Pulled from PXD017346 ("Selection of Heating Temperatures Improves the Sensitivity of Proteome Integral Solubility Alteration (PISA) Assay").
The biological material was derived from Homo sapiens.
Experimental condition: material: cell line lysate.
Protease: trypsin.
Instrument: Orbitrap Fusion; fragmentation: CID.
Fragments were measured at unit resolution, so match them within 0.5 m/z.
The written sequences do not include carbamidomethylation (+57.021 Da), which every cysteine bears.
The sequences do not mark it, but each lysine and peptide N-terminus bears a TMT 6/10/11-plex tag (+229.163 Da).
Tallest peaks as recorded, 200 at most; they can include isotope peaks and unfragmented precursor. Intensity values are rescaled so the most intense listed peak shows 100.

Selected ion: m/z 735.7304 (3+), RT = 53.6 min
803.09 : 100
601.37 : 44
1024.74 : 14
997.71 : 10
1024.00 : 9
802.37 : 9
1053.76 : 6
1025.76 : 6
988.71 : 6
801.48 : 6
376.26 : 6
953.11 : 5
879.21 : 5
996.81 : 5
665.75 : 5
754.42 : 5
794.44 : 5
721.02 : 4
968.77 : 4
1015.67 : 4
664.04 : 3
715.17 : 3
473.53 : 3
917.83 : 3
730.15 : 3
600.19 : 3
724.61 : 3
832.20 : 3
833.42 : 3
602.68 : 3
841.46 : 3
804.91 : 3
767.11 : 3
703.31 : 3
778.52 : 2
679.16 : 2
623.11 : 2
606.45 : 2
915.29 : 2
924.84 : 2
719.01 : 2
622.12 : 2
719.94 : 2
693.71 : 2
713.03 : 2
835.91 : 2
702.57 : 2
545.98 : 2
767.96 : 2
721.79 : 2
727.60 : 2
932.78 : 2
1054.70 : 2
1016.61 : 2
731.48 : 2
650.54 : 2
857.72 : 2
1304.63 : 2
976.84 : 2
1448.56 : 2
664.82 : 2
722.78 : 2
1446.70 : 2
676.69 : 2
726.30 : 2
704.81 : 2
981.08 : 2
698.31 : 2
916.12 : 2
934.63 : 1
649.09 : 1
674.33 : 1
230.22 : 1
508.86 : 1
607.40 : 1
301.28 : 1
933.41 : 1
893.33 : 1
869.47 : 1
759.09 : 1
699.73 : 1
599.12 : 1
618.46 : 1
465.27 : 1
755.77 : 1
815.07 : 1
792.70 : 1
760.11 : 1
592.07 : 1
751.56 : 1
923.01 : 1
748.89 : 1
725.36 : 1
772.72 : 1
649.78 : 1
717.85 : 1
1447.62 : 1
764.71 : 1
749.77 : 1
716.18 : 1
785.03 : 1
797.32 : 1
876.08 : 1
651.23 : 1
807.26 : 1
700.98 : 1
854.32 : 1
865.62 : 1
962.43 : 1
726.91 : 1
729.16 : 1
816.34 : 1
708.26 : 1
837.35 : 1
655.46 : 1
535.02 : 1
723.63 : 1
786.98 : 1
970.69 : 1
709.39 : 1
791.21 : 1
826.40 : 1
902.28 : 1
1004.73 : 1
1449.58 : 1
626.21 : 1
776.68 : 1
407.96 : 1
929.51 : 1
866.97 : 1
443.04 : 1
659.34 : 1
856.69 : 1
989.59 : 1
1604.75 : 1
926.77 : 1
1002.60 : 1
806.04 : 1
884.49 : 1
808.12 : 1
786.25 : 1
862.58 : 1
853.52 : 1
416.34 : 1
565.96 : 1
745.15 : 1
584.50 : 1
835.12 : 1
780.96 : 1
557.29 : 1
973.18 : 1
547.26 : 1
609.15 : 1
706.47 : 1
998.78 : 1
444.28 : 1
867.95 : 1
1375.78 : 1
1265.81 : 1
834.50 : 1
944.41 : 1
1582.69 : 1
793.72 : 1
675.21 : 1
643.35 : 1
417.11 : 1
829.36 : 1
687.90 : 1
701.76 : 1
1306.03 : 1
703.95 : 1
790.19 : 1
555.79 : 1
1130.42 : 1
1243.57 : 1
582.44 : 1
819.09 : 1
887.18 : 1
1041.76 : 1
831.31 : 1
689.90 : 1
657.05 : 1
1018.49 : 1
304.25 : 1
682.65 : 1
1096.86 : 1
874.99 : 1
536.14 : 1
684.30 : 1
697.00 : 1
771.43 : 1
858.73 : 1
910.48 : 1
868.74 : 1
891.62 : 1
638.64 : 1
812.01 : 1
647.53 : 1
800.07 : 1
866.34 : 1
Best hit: AAYNVTLLNFMDPQK and a sodium ion in place of a proton (+21.982 Da), position not fixed by the fragments - 90%
Organism: Homo sapiens; Precursor neutral mass: 2204.169 Da
Marked peaks: 376.26 (y1), 601.37 (y3), 679.16 (y9++), 835.91 (y12++), 953.11 (y14++), 803.09 (b12++)